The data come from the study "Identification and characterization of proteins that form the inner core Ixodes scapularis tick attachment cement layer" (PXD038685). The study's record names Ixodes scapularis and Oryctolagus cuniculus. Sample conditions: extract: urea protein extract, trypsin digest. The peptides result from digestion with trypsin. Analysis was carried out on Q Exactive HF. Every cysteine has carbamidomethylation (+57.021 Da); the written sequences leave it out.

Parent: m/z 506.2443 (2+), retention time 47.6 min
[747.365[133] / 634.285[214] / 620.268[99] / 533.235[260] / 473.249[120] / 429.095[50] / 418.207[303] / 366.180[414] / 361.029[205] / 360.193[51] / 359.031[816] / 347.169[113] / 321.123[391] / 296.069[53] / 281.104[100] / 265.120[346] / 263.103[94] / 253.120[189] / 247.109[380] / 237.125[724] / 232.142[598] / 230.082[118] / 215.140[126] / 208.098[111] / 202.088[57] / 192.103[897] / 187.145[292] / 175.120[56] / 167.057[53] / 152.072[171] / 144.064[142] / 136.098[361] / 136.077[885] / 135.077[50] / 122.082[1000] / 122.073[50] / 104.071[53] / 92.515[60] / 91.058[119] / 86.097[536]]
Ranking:
1. YTLTDADGR (0.99)
Modified residues: none
Calculated mass: 1010.4669 Da
Error: +7.1 ppm
Share of listed intensity explained: 46%
Bond coverage: 7 of 8
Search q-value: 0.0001
What each peak is:
| m/z | ion |
|---|---|
| 175.120 | y1+ |
| 232.142 | y2+ |
| 347.169 | y3+ |
| 418.207 | y4+ |
| 533.235 | y5+ |
| 634.285 | y6+ |
| 747.365 | y7+ |
| 265.120 | b2+ |
| 247.109 | b2-H2O+ |
| 360.193 | b3-H2O+ |
| 237.125 | a2+ |
| 187.145 | internal TL-CO |
| 215.140 | internal TL |
| 86.097 | Imm-L/I |
| 136.077 | Imm-Y |